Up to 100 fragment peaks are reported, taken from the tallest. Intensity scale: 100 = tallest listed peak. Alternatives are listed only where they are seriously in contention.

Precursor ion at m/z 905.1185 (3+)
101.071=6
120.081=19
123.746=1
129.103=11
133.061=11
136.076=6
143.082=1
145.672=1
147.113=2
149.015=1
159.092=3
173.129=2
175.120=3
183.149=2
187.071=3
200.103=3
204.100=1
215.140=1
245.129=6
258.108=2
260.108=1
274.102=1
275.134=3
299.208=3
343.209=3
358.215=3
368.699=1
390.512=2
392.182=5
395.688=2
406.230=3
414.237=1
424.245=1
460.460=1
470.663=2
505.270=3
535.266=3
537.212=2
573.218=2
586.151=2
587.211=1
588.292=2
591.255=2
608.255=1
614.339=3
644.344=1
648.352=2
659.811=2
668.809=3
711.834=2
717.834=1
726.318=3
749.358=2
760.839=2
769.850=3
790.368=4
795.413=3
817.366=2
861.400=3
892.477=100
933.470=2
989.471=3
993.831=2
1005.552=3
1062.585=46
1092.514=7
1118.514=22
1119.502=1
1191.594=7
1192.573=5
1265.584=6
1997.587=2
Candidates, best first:
1. KAVDTQM(ox)AQEFADSLGIPFLETSAK (prob. 0.99)
Mods: oxidation on M7 | Share of listed intensity explained: 72% | Cleavages seen: 18 of 24 | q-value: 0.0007 | Protein match: Small GTP-binding protein Rab1, putative (Tb08.12O16.530, D6XMQ7) | Organism: Trypanosoma brucei
Assigned peaks: 147.11 -> y1 +K | 406.23 -> y4 +TSA | 535.27 -> y5 +E | 648.35 -> y6 +L | 795.41 -> y7 +F | 892.48 -> y8 +P | 1005.55 -> y9 +I | 1062.59 -> y10 +G | 299.21 -> b3 +KAV | 414.24 -> b4 +D | 790.37 -> b7 +TQM(ox) | 395.69 -> b7 2+ | 861.40 -> b8 +A | 989.47 -> b9 +Q | 1118.51 -> b10 +E | 1265.58 -> b11 +F | 668.81 -> b12 2+ +A | 726.32 -> b13 2+ +D | 769.85 -> b14 2+ +S | 129.10 -> y1-H2O | 659.81 -> b12-H2O 2+ | 760.84 -> b14-H2O 2+ | 817.37 -> b15-H2O 2+ | 187.07 -> int(AD) | 200.10 -> int(AQ) | 245.13 -> int(PF) | 258.11 -> int(QE) | 274.10 -> int(ADS) | 358.22 -> int(IPF) | 101.07 -> Imm-Q | 120.08 -> Imm-F

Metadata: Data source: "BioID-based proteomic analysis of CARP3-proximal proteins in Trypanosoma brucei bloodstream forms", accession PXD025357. Organism: Trypanosoma brucei. Conditions of this sample: material: cells; time: bloodstream form. Digestion: trypsin. The instrument used was Q Exactive. Fragment peaks have been charge-reduced to 1+ wherever their charge could be determined.